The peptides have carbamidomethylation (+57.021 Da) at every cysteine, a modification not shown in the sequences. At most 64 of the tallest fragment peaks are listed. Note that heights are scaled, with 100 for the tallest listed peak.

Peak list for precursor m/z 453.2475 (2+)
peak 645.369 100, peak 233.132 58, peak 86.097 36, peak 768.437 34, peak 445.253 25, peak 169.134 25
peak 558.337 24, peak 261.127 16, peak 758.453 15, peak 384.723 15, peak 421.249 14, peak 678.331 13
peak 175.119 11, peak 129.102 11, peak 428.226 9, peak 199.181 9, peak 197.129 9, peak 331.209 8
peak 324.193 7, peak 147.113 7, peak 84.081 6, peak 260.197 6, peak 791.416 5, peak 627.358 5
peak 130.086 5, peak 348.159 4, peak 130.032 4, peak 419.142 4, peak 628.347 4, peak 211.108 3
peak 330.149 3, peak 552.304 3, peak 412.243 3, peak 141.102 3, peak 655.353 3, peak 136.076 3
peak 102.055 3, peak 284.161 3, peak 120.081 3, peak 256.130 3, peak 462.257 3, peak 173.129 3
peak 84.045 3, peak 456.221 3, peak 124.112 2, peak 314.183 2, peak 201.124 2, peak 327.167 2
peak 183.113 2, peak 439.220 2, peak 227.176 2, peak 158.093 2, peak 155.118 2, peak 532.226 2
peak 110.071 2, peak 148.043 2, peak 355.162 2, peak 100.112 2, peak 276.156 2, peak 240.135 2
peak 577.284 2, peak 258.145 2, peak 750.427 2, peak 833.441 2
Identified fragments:
  86.097 L/I immonium
  158.093 y1-17
  173.129 int(LS-28)
  175.119 y1
  183.113 int(LS-18)
  197.129 b2-64
  201.124 int(LS)
  233.132 a2
  261.127 b2
  284.161 b3-64
  314.183 y3-17
  330.149 b3-18
  331.209 y3
  348.159 b3
  421.249 parent-64^2
  428.226 y4-17
  445.253 y4
  558.337 y5
  627.358 y6-18
  628.347 y6-17
  645.369 y6
  758.453 y7
Best candidate: M(+15.99)LSINGVR (firm, 99%)
Mods: oxidation on M1; Monoisotopic mass: 904.4800 Da; Precursor error: +0.5 ppm; Backbone bonds with an ion: 6 of 7; Measured neutral mass: 904.480 Da; Residues whose order the peaks leave open: G6-V7

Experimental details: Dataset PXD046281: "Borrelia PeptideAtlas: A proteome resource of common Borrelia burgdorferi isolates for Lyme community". Sample from Borreliella burgdorferi. Recorded for this sample: run type: fraction series; strain: B31-5A4; extract: total proteome, high pH reversed-phase fractionation; fraction: fraction 8.